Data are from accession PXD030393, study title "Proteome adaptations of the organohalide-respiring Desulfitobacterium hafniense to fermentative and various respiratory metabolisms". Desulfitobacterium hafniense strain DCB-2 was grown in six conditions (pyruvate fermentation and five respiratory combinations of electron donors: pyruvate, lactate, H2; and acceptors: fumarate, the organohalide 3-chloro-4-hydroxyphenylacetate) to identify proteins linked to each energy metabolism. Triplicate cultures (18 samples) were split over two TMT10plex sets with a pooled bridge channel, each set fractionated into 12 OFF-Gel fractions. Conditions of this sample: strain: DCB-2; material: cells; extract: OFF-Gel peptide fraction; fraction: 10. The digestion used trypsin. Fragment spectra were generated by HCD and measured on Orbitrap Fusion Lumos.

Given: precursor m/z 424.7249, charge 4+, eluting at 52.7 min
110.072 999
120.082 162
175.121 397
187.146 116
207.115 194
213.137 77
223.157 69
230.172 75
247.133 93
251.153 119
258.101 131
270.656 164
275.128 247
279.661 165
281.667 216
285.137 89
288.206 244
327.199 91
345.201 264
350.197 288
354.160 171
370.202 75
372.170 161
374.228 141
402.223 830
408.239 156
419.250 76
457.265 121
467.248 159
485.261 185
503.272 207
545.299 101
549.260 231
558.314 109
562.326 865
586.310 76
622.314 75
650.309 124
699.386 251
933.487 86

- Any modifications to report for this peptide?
  Yes, record a TMT 6/10/11-plex tag on the N-terminus and oxidation on M3.

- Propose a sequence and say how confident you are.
  [+229.1629]-DGM[+15.9949]TLSFHHHLR 0.99

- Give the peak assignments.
  110.072 = immonium H; 562.326 = y4; 402.223 = b2; 175.121 = y1; 350.197 = y5²⁺; 345.201 = b1; 699.386 = y5; 275.128 = internal HH; 288.206 = y2; 549.260 = b3; 281.667 = y4²⁺; 485.261 = b3-CH4SO; 354.160 = internal SFH-H2O; 120.082 = immonium F; 372.170 = internal SFH; 467.248 = y7²⁺; 408.239 = y3-NH3; 374.228 = a2; 650.309 = b4; 251.153 = internal HL; 545.299 = y4-NH3; 247.133 = internal HH-CO; 285.137 = internal FH; 933.487 = y7; 213.137 = y3²⁺; 586.310 = b4-CH4SO; 230.172 = whole tag; 622.314 = a4; 223.157 = internal HL-CO

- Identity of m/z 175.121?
  The peak at m/z 175.121 is the ion y1, which here means the last residue (R), charge 1+.